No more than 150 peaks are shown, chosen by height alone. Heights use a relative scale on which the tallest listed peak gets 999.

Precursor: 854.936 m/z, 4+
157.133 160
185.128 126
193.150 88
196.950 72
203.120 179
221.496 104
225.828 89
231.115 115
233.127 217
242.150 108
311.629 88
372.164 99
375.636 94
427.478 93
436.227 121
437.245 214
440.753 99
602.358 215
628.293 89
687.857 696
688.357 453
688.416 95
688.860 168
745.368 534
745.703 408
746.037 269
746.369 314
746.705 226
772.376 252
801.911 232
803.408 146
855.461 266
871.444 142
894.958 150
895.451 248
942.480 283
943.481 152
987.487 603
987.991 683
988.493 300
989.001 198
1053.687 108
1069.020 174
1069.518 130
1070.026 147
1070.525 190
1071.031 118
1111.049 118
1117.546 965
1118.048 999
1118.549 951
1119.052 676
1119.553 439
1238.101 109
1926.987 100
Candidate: MVAGWQVVALQPYGGAWLN[Deamidated]SWLDRDLGISGR
How sure: 0.90
Modifications: deamidation on N19 | Formula: C156H234N42O43S | Matched intensity: 71% | Cleavages seen: 13 of 30 | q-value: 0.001 | Source protein: Probable M18 family aminopeptidase 2 (apeB, I7FLC6) | Residues: 91-121 | Organism: Mycolicibacterium smegmatis | Order taken from the database: M1-V2, A3-V7, L10-Q11, G14-A16, S20-D23, R24-D25, L26-R31
Fragment ions: 602.358 y6, 437.245 y8²⁺, 687.857 y12²⁺, 745.368 y13²⁺, 801.911 y14²⁺, 894.958 y15²⁺, 987.487 y18²⁺, 1069.020 y19²⁺, 1117.546 y20²⁺, 231.115 b2, 772.376 b7, 871.444 b8, 942.480 b9, 203.120 a2, 157.133 AL-CO internal, 185.128 AL internal, 242.150 LQ internal, 372.164 GWQ internal, 688.357 y12²⁺ 13C, 688.860 y12²⁺ 13C2, 943.481 b9 13C, 987.991 y18²⁺ 13C, 988.493 y18²⁺ 13C2, 989.001 y18²⁺ 13C3, 1069.518 y19²⁺ 13C, 1070.026 y19²⁺ 13C2, 1070.525 y19²⁺ 13C3, 1118.048 y20²⁺ 13C, 1118.549 y20²⁺ 13C2, 1119.052 y20²⁺ 13C3

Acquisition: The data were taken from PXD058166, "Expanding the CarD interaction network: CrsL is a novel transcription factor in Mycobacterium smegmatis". organism=Mycolicibacterium smegmatis. Conditions of this sample: material: cells; genotype: ApeB-FLAG; treatment: anhydrotetracycline induction; dose: 10 ng/mL anhydrotetracycline; time: stationary phase (24 h); medium: Middlebrook 7H9 with 0.2% glycerol and 0.05% Tween 80; extract: anti-FLAG immunoprecipitation eluate. Peptides were produced with trypsin as the protease. Which instrument and fragmentation? Orbitrap Fusion Lumos and HCD.